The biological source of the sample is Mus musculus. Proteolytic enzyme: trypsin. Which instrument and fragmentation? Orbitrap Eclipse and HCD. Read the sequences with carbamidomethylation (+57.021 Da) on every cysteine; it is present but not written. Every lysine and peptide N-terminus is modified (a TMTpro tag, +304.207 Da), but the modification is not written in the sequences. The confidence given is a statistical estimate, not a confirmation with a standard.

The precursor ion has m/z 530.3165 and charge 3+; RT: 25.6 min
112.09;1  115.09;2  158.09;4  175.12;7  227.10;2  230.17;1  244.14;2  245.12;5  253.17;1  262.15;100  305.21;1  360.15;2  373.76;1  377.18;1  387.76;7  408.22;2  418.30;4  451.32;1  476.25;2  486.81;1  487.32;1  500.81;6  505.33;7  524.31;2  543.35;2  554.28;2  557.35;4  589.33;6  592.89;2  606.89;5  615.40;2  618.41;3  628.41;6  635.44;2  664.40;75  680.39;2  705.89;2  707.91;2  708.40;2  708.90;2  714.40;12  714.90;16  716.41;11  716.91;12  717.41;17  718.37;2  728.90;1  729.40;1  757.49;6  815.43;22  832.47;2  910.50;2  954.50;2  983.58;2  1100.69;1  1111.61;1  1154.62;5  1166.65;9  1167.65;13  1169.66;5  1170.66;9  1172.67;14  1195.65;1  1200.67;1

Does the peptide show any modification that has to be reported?
No.

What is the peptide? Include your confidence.
LSLRPELVDSR
Estimated confidence: 99%
Alternatives: nothing close

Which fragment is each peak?
ion	m/z
imm(R-NH3)	112.09
y1-NH3	158.09
y1	175.12
int. PE	227.10
y2-H2O	244.14
y2-NH3	245.12
y2	262.15
intact tag	305.21
y3-NH3	360.15
y3	377.18
b4++	387.76
y7++	408.22
b1	418.30
y4	476.25
b2-H2O	487.32
b6++	500.81
b2	505.33
prec-H2O+++	524.31
int. PELVD	554.28
b7++	557.35
y5	589.33
b8++	606.89
b3	618.41
b9++	664.40
b10++	707.91
y6	718.37
b4-NH3	757.49
y7	815.43
y8-NH3	954.50
b6-NH3	983.58
y10-NH3	1154.62